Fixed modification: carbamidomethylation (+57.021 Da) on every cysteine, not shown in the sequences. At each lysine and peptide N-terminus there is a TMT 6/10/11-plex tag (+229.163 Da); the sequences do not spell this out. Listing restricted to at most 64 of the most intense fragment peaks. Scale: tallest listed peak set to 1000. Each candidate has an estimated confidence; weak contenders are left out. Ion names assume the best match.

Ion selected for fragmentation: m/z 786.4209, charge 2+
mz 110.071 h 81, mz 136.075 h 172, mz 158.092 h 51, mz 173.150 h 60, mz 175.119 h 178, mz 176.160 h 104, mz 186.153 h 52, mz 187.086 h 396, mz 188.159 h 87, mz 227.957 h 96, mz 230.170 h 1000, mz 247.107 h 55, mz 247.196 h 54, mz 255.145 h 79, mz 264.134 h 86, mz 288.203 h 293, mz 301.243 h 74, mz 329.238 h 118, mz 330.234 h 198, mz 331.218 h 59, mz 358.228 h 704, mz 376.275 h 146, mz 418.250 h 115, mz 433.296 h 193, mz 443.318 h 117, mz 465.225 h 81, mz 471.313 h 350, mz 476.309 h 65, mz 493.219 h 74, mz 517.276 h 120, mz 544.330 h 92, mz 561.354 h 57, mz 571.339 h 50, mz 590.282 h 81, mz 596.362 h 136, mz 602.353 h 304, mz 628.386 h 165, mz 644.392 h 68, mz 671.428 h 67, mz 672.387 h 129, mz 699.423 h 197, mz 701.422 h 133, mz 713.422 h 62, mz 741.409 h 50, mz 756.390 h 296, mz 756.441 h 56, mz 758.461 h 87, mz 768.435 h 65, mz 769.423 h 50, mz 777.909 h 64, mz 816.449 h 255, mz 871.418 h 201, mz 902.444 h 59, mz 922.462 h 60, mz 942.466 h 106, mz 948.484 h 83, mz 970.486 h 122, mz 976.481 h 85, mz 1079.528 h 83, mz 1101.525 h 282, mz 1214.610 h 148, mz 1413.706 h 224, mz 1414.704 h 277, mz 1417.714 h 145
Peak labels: {"imm(Y)": 136.075, "cleaved tag": 230.170, "a1": 330.234, "b1": 358.228, "y1": 376.275, "y2": 433.296, "a2": 443.318, "b2": 471.313, "y3": 596.362, "b3": 602.353, "b4": 701.422, "y4": 756.390, "precursor-NH3++": 777.909, "b5": 816.449, "y5": 871.418, "a6": 948.484, "y6": 970.486, "b6": 976.481, "y7": 1101.525, "y8": 1214.610}
Candidate: QIMVDCYGK
How sure: confident
Other candidates: none close
Mods: only the fixed ones
Formula: C63[13C]8H116N14[15N]2O19S2
Calculated monoisotopic mass: 1570.8253 Da
Precursor error: +1.2 ppm
Source protein: Farnesyl pyrophosphate synthase (Fpps, Q7KN61)
Residues: 350-358
Order taken from the database: none

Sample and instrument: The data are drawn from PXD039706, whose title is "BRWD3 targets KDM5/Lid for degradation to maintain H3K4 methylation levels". Derived from Drosophila melanogaster. The sample: material: embryos; time: 18-24 h after egg laying; extract: anti-HA immunoprecipitation; mixed conditions: BRWD3-HA IP and Oregon-R control IP, 3 replicates each. Protease used: trypsin. Instrument and fragmentation method: Orbitrap Fusion, HCD.